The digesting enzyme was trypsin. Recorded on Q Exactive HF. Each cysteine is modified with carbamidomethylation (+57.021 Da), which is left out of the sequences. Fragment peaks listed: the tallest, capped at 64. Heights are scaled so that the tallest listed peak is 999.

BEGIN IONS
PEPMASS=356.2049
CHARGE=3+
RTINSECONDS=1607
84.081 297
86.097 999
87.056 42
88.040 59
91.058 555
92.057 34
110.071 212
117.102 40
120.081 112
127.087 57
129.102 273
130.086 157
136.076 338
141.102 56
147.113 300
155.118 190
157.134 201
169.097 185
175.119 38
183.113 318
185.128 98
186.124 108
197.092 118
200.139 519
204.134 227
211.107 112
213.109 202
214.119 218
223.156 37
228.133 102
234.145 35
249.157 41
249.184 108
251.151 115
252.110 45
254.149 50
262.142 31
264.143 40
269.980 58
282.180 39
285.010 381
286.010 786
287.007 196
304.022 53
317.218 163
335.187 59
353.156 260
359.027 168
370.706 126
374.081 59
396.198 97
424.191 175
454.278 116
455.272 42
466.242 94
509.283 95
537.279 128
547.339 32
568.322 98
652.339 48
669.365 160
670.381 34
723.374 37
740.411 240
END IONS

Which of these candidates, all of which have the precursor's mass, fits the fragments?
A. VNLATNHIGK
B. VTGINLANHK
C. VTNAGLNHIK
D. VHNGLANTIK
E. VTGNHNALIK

Final answer: A, VNLATNHIGK. The counts of b and y ions that match are 10 for A, 1 for B, 1 for C, 1 for D and 1 for E.

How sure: confident
Peak annotations: [(84.08, "imm K-NH3"), (86.10, "imm L/I"), (87.06, "imm N"), (110.07, "imm H"), (129.10, "y1-H2O+"), (130.09, "y1-NH3+"), (147.11, "y1+"), (186.12, "a2+"), (197.09, "b2-NH3+"), (204.13, "y2+"), (214.12, "b2+"), (317.22, "y3+"), (335.19, "y6++"), (353.16, "internal-TNH"), (370.71, "y7++"), (424.19, "internal-ATNH"), (454.28, "y4+"), (466.24, "internal-TNHI"), (568.32, "y5+"), (652.34, "y6-NH3+"), (669.37, "y6+"), (723.37, "y7-NH3+"), (740.41, "y7+")]